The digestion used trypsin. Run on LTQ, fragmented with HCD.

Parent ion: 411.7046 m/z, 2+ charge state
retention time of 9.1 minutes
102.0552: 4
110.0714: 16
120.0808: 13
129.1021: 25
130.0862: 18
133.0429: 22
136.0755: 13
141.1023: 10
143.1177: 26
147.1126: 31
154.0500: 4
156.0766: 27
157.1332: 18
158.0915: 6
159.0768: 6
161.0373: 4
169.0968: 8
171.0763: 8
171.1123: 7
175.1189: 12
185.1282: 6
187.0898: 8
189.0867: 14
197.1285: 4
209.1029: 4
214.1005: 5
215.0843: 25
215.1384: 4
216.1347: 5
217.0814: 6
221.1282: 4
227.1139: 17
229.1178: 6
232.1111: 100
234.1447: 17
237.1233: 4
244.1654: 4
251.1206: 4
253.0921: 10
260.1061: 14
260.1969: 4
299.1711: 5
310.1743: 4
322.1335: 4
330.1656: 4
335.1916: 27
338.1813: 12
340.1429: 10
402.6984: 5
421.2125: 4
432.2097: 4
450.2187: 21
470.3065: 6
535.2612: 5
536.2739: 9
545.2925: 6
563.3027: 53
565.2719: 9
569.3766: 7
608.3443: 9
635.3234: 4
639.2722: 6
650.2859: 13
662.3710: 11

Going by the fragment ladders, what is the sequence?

Precursor neutral mass is 821.395 Da (m/z 411.7046, charge state 2+).

The y ladder begins at 19.018 (water plus a proton) and is read from the C-terminus:
y1 147.1126: +128.0948 = K
y2 234.1447: +87.0321 = S
y3 335.1916: +101.0469 = T
y4 450.2187: +115.0271 = D
y5 563.3027: +113.0840 = L/I
y6 662.3710: +99.0683 = V
Gap between the last y ion and the whole peptide (MH+): 160.03 = C(+57.02)

Peptide matched to the spectrum: C[Carbamidomethyl]VLDTSK, computed mass 821.395 Da. Note that the steps do not separate L from I.

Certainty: 99%
Assignments:
129.1021,y1-H2O
130.0862,y1-NH3
133.0429,a1
147.1126,y1
171.0763,TS-H2O internal
189.0867,TS internal
216.1347,y2-H2O
217.0814,DT internal
229.1178,LD internal
232.1111,a2
234.1447,y2
260.1061,b2
330.1656,LDT internal
335.1916,y3
402.6984,parent-H2O^2
432.2097,y4-H2O
450.2187,y4
545.2925,y5-H2O
563.3027,y5
662.3710,y6